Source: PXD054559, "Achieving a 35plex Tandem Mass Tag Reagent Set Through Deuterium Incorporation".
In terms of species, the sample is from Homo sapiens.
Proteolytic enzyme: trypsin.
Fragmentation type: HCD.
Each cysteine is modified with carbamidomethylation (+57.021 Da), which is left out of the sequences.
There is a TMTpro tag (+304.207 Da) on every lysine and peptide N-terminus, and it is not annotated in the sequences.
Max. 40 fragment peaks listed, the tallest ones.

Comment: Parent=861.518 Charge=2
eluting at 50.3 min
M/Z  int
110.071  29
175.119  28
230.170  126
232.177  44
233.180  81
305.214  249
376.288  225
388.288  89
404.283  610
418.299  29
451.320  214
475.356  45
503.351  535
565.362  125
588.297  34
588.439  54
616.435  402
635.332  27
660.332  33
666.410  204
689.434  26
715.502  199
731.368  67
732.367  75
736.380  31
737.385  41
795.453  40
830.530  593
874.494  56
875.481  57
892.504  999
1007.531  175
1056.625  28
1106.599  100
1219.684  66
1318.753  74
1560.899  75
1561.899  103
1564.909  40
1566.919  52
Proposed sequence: VVIVDPETNK (near certain)
Calculated monoisotopic mass: 1721.0220 Da | Share of listed intensity explained: 83% | Backbone bonds with an ion: 9 of 9 | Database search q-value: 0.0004 | Observed mass: 1721.021 Da | Stretches of unproven order: none
Labelled peaks:
m/z 305.214: intact tag
m/z 376.288: a1
m/z 404.283: b1
m/z 451.320: y1
m/z 475.356: a2
m/z 503.351: b2
m/z 565.362: y2
m/z 588.439: a3
m/z 616.435: b3
m/z 666.410: y3
m/z 715.502: b4
m/z 795.453: y4
m/z 830.530: b5
m/z 874.494: y5-H2O
m/z 875.481: y5-NH3
m/z 892.504: y5
m/z 1007.531: y6
m/z 1056.625: b7
m/z 1106.599: y7
m/z 1219.684: y8
m/z 1318.753: y9